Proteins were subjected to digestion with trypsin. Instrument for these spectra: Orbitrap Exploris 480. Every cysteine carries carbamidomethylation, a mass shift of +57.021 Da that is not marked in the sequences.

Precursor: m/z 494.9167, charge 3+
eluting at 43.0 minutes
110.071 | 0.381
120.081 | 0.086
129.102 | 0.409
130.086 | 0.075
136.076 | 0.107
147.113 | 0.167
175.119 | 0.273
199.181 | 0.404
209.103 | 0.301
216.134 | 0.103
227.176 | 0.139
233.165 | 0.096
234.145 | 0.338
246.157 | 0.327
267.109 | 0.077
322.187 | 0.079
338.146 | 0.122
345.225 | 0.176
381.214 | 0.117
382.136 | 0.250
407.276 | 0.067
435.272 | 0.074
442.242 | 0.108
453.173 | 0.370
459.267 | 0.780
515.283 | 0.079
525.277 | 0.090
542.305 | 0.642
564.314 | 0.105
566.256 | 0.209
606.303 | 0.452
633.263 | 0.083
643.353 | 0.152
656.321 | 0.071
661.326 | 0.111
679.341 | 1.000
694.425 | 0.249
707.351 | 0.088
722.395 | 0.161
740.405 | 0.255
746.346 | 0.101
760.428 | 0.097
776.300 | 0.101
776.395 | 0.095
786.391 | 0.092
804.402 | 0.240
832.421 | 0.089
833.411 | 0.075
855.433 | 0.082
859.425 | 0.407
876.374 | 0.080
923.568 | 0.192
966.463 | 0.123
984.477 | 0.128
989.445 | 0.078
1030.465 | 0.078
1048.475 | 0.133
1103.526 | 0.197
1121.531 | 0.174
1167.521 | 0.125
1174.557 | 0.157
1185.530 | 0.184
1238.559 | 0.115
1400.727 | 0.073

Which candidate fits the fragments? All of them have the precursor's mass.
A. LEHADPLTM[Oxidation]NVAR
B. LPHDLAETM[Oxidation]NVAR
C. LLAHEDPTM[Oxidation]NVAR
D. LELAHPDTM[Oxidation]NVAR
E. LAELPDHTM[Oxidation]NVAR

Candidate C.

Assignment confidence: 99%
Ions assigned:
m/z 175.119: y1
m/z 246.157: y2
m/z 345.225: y3
m/z 459.267: y4
m/z 606.303: y5
m/z 707.351: y6
m/z 804.402: y7
m/z 1048.475: y9
m/z 1185.530: y10
m/z 227.176: b2
m/z 435.272: b4
m/z 564.314: b5
m/z 679.341: b6
m/z 776.395: b7
m/z 442.242: y4-NH3
m/z 542.305: y5-CH4SO
m/z 643.353: y6-CH4SO
m/z 740.405: y7-CH4SO
m/z 786.391: y7-H2O
m/z 855.433: y8-CH4SO
m/z 984.477: y9-CH4SO
m/z 1030.465: y9-H2O
m/z 1121.531: y10-CH4SO
m/z 1167.521: y10-H2O
m/z 1238.559: y11-H2O
m/z 661.326: b6-H2O
m/z 859.425: b8-H2O
m/z 199.181: a2
m/z 407.276: a4
m/z 209.103: int. AH
m/z 267.109: int. HE
m/z 322.187: int. LAH
m/z 338.146: int. AHE
m/z 382.136: int. HED
m/z 453.173: int. AHED
m/z 110.071: immonium H